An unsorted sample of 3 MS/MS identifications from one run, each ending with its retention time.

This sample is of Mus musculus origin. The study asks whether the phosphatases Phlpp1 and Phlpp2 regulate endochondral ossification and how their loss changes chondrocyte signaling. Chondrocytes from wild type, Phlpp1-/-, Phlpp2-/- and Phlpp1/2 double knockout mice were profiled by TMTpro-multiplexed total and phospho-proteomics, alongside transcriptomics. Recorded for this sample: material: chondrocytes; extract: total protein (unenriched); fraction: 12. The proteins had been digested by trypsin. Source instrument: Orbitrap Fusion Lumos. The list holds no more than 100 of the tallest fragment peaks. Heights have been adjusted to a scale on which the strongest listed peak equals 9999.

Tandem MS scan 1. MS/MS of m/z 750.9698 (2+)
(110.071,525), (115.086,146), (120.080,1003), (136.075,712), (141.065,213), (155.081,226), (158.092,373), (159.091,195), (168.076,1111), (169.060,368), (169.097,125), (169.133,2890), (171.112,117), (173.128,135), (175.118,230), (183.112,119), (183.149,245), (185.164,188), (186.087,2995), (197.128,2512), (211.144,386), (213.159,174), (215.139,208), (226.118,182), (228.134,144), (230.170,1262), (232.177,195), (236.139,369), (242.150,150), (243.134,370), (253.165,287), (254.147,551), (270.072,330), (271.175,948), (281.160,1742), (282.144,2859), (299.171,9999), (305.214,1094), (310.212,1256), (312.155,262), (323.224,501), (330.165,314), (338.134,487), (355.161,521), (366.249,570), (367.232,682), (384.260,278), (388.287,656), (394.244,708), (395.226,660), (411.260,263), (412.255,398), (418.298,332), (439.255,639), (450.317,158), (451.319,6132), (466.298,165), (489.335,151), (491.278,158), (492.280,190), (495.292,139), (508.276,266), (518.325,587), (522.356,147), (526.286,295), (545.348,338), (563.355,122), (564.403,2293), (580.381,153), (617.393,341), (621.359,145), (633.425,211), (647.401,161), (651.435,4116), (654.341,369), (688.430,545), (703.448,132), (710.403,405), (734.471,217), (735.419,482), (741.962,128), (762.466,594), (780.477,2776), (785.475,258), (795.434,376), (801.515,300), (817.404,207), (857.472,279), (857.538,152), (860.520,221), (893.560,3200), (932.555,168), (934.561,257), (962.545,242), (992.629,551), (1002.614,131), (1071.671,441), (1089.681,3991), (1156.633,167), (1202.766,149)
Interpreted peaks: a2 at 158.092 | b2-H2O at 168.076 | b2-NH3 at 169.060 | int PV-CO at 169.133 | int GL at 171.112 | int LP-CO at 183.149 | int VL-CO at 185.164 | b2 at 186.087 | int PV at 197.128 | int LP at 211.144 | int VL at 213.159 | int LE-CO at 215.139 | int LE at 243.134 | a3 at 271.175 | b3-H2O at 281.160 | b3-NH3 at 282.144 | b3 at 299.171 | whole tag at 305.214 | int LPV at 310.212 | int LES-H2O at 312.155 | int LES at 330.165 | a4 at 384.260 | b4-H2O at 394.244 | b4-NH3 at 395.226 | b4 at 412.255 | int PVLE at 439.255 | y1 at 451.319 | b5-NH3 at 492.280 | int PVLES at 526.286 | y7 2+ at 545.348 | y2 at 564.403 | y3-H2O at 633.425 | y3 at 651.435 | b7-H2O at 703.448 | precursor-H2O 2+ at 741.962 | y4-H2O at 762.466 | y4 at 780.477 | y5 at 893.560 | y6 at 992.629 | y7-H2O at 1071.671 | y7 at 1089.681 | y8 at 1202.766
Shortlist:
1. QGLLPVLESLK[TMTpro]: 99%
tR = 112.9 min

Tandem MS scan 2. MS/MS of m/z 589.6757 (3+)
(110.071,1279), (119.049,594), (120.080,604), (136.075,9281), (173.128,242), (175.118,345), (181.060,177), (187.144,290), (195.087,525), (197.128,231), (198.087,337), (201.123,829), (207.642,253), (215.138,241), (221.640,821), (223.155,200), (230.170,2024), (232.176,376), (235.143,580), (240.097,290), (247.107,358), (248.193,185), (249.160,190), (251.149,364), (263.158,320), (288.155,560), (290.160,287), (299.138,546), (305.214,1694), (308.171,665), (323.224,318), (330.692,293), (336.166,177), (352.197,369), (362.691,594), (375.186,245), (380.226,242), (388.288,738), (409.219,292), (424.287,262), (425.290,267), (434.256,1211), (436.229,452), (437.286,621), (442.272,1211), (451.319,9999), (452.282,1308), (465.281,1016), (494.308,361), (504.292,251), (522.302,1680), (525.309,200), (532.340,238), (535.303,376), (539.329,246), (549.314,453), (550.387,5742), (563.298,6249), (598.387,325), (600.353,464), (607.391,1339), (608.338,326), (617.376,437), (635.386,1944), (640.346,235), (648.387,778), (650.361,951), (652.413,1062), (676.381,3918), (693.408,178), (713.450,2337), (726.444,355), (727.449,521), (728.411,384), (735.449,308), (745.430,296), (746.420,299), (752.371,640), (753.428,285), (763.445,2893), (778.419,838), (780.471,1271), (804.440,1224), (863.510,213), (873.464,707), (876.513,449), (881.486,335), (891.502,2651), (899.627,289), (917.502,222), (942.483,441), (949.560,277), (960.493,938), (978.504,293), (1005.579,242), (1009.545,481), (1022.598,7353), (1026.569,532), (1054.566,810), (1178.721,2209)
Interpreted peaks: imm. H at 110.071 | imm. Y at 136.075 | a2 at 187.144 | int HG at 195.087 | b2-H2O at 197.128 | b2 at 215.138 | int LH-CO at 223.155 | int LH at 251.149 | whole tag at 305.214 | int LHG at 308.171 | int TLH at 352.197 | int TLHG at 409.219 | int HGLQ at 436.229 | a4 at 437.286 | y1 at 451.319 | b4 at 465.281 | a5 at 494.308 | b5-H2O at 504.292 | b5 at 522.302 | y2 at 550.387 | a6 at 607.391 | b6-H2O at 617.376 | b6 at 635.386 | y3 at 713.450 | a7 at 735.449 | b7-H2O at 745.430 | b7-NH3 at 746.420 | b7 at 763.445 | a8 at 863.510 | y4 at 876.513 | b8 at 891.502 | a9 at 1026.569 | b9 at 1054.566
Shortlist:
1. LTLHGLQQYYVK[TMTpro]: 99%
tR = 77.6 min

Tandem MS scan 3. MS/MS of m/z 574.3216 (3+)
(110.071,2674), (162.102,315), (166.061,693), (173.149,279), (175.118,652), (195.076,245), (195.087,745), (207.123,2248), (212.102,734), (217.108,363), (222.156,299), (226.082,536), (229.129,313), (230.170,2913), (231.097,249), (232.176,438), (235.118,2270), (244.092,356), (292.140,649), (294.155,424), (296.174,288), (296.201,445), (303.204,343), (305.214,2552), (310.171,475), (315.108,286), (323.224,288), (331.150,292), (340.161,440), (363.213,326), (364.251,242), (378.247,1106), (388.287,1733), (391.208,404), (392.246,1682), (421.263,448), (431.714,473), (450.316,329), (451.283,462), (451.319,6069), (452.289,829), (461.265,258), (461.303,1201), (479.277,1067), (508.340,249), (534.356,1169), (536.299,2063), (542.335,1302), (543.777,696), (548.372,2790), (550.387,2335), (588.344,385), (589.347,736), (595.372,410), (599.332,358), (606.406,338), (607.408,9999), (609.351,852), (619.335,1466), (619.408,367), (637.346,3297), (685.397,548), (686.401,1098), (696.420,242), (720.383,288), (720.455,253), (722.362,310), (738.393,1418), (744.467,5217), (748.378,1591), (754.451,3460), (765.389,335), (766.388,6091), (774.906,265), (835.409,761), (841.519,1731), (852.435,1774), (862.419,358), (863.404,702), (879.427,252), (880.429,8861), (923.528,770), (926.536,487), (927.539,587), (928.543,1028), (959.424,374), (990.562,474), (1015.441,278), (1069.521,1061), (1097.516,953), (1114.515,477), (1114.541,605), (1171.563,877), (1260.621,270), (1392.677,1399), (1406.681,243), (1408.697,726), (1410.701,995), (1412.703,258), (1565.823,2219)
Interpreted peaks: imm. H at 110.071 | int HG at 195.087 | int PH-CO at 207.123 | int NP at 212.102 | int EN-H2O at 226.082 | int TE at 231.097 | int PH at 235.118 | int EN at 244.092 | int PHG at 292.140 | int HGV at 294.155 | whole tag at 305.214 | a1 at 364.251 | int PHGV at 391.208 | b1 at 392.246 | y5 2+ at 421.263 | a2 at 451.283 | y1 at 451.319 | b2-H2O at 461.265 | b2 at 479.277 | b3 at 536.299 | y2 at 550.387 | y3 at 607.408 | a4 at 609.351 | b4-H2O at 619.335 | b4 at 637.346 | a5 at 738.393 | y4 at 744.467 | b5-H2O at 748.378 | b5 at 766.388 | y5 at 841.519 | a6 at 852.435 | b6-H2O at 862.419 | b6-NH3 at 863.404 | b6 at 880.429 | b8-NH3 at 1097.516 | b8 at 1114.541 | b9 at 1171.563
Shortlist:
1. [TMTpro]-SSGTENPHGVK[TMTpro]: 99%
tR = 32.0 min